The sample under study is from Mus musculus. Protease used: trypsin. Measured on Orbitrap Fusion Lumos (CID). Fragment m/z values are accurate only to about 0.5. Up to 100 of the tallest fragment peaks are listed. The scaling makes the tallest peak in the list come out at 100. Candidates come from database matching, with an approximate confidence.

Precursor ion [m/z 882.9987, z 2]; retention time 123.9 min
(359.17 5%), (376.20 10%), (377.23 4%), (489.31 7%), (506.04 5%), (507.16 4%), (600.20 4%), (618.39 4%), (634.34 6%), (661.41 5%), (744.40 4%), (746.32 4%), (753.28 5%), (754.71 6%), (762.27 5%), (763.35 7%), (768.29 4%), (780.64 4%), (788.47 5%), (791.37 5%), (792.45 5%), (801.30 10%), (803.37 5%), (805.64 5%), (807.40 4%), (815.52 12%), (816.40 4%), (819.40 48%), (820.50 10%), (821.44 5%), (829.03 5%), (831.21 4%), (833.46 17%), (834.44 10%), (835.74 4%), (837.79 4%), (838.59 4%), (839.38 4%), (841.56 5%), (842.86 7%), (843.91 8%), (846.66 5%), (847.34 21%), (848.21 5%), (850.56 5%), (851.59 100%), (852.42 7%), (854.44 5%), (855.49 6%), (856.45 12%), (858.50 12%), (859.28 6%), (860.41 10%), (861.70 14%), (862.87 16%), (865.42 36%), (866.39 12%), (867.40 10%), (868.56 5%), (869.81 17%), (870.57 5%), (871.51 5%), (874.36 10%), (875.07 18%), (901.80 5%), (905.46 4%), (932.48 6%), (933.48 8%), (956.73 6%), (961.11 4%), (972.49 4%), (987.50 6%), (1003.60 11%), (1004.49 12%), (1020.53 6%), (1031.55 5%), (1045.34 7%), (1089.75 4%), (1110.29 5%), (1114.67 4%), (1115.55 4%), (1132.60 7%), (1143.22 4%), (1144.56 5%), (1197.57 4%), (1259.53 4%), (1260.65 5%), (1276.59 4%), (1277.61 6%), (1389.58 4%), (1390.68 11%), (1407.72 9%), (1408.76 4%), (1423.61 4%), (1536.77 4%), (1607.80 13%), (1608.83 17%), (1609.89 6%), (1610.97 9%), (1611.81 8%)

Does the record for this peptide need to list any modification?
The answer is yes: a TMT 6/10/11-plex tag on the N-terminus and a TMT 6/10/11-plex tag on K11.

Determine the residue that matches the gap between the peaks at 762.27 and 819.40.
They sit 57.13 apart, and that matches glycine (G) (residue mass 57.02).

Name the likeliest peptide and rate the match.
1) [+229.1629]-EFQQGISQELK[+229.1629] (0.99)

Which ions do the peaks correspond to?
y1+ 376.20
y2+ 489.31
y3+ 618.39
b3+ 634.34
b4-H2O+ 744.40
y4+ 746.32
b4+ 762.27
b5-H2O+ 801.30
y5-H2O+ 815.52
b5+ 819.40
b5+ M+1 820.50
y5+ 833.46
y5+ M+1 834.44
b6+ 932.48
y7+ 1003.60
y8-NH3+ 1114.67
b9+ 1276.59

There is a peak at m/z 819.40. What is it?
The peak at m/z 819.40 belongs to b5+, i.e. the first 5 residues (EFQQG), charge 1+.

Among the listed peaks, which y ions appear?
y1, y2, y3, y4, y5 and y7.

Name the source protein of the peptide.
Germ cell-specific gene 1 protein (Gsg1, Q8R1W2), residues 303 to 313.